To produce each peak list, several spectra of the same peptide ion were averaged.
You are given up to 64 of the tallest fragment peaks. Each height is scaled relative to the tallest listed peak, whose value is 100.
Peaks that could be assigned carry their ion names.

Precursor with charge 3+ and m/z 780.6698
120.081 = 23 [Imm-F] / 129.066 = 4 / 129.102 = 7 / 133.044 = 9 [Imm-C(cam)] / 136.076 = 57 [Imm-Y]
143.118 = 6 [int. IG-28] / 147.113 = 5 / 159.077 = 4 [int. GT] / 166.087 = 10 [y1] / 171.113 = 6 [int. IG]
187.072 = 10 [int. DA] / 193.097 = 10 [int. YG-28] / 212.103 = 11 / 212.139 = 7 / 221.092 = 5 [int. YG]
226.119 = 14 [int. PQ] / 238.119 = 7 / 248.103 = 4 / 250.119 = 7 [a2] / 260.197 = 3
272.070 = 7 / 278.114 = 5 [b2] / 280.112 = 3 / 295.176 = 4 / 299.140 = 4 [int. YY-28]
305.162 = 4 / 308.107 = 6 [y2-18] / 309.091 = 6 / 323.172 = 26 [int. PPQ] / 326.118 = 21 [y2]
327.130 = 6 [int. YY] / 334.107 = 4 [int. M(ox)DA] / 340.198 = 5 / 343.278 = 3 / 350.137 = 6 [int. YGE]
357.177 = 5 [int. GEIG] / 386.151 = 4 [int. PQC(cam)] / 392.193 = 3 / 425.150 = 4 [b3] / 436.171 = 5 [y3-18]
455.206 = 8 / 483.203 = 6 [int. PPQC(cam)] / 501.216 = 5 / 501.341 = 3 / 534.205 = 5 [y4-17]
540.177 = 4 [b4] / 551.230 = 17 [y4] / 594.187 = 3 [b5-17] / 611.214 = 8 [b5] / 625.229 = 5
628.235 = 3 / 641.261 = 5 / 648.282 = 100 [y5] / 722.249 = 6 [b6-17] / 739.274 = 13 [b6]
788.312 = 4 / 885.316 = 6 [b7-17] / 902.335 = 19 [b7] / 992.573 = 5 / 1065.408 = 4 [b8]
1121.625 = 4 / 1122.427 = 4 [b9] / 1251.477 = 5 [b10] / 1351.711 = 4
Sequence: NYM(ox)DAQYYGEIGIGTPPQC(cam)F
Estimated confidence: 99%
Modified residues: oxidation on M3 and carbamidomethylation on C19
Monoisotopic mass: 2338.9875 Da
Share of listed intensity explained: 78%
Bonds covered: 13 of 19
Protein: Cathepsin D (CTSD, P07339)
Residues: 73-92
Taxon: Homo sapiens
Residues the ladder does not order: N1-Y2, I11-T15, P17-Q18

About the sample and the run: Species sampled: Homo sapiens. Which fragmentation method? HCD.